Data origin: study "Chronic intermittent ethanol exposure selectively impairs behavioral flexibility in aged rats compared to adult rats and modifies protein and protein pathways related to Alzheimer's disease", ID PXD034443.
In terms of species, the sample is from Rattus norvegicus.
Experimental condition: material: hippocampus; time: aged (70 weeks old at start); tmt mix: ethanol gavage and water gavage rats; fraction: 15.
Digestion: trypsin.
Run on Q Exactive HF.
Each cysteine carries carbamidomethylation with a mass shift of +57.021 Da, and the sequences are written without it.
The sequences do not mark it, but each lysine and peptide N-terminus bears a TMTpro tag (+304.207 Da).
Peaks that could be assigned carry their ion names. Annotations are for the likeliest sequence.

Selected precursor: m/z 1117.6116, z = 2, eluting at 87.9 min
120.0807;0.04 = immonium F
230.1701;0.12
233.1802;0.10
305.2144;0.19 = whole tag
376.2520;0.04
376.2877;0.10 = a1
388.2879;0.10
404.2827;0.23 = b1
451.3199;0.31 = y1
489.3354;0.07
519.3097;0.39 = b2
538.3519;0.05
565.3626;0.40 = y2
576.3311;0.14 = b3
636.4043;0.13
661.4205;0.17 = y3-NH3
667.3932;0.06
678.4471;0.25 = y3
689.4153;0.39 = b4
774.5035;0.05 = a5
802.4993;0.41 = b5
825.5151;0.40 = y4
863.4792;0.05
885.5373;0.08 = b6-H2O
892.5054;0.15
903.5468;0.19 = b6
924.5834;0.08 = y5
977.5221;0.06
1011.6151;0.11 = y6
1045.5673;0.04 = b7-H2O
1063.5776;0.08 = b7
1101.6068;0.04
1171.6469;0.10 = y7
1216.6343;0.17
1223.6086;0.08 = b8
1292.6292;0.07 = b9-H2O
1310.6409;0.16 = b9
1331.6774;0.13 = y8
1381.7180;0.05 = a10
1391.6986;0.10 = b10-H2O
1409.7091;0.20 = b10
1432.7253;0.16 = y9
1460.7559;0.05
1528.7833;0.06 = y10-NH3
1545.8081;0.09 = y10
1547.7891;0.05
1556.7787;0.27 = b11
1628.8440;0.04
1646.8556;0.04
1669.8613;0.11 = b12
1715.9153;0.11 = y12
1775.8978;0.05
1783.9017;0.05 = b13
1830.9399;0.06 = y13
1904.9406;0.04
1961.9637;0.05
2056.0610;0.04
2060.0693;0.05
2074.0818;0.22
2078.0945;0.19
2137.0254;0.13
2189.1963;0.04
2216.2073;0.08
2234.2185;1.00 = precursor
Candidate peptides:
1) VDGLLTCCSVFINK, almost certain, 99%
Calculated monoisotopic mass: 2233.2096 Da | Precursor mass error: -0.4 ppm | Backbone bonds with an ion: 13 of 13 | Species: Rattus norvegicus | Residues the ladder does not order: none